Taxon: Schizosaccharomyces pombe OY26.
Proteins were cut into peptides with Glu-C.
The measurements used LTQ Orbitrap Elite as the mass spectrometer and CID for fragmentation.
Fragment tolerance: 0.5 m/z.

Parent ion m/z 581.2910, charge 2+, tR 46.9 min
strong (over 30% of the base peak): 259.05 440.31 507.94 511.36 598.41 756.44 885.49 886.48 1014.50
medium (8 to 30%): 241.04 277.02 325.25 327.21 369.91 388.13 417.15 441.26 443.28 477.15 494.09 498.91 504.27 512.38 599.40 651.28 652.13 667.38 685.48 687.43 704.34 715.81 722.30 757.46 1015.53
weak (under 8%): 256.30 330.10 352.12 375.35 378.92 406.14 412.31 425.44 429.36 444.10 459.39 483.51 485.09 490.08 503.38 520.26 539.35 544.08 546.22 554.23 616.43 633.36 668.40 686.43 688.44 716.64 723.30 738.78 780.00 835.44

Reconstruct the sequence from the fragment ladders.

The precursor at m/z 581.2910 with charge 2+ has a neutral mass of 1160.567 Da.

y ladder, starting at 19.018 for water plus a proton, read from the C-terminus:
y2 277.02: +258.00 = perhaps E + E
y3 406.14: +129.12 = E
y4 477.15: +71.01 = A
y6 651.28: +174.13 = perhaps S + S
y7 722.30: +71.02 = A
y8 835.44: +113.14 = L/I
Gap from the last y ion to MH+: 326.13 = perhaps Y + Y

b series from the N-terminal end, starting value H+ (1.007):
b(n) 327.21: +326.20 = perhaps Y + Y
b(n) 440.31: +113.10 = L/I
b(n) 511.36: +71.05 = A
b(n) 598.41: +87.05 = S
b(n) 685.48: +87.07 = S
b(n) 756.44: +70.96 = A
b(n) 885.49: +129.05 = E
b(n) 1014.50: +129.01 = E
From the final b ion to the whole peptide (MH+ minus water): 129.06 = E

From these steps alone: <gap 326.20>LASSAEEE. L stands for leucine or isoleucine, which have the same mass.

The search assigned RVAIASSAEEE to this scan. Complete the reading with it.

The gap of 326.20 is RVA, calculated 326.207.
The whole peptide comes to 1160.567 Da, against 1160.567 measured.

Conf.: 99%
Ions assigned: y2 +EE = 277.02 | y3 +E = 406.14 | y4 +A = 477.15 | y6 +SS = 651.28 | y7 +A = 722.30 | y8 +I = 835.44 | b3 +RVA = 327.21 | b4 +I = 440.31 | b5 +A = 511.36 | b6 +S = 598.41 | b7 +S = 685.48 | b8 +A = 756.44 | b9 +E = 885.49 | b9²⁺ = 443.28 | b10 +E = 1014.50 | b10²⁺ = 507.94 | y3-H2O = 388.13 | y5-H2O = 546.22 | y7-H2O = 704.34 | b7-H2O = 667.38 | a4 = 412.31 | b4 M+1 = 441.26 | b5 M+1 = 512.38 | b6 M+1 = 599.40 | y6 M+1 = 652.13 | b7 M+1 = 686.43 | y7 M+1 = 723.30 | b8 M+1 = 757.46 | b9 M+1 = 886.48 | b10 M+1 = 1015.53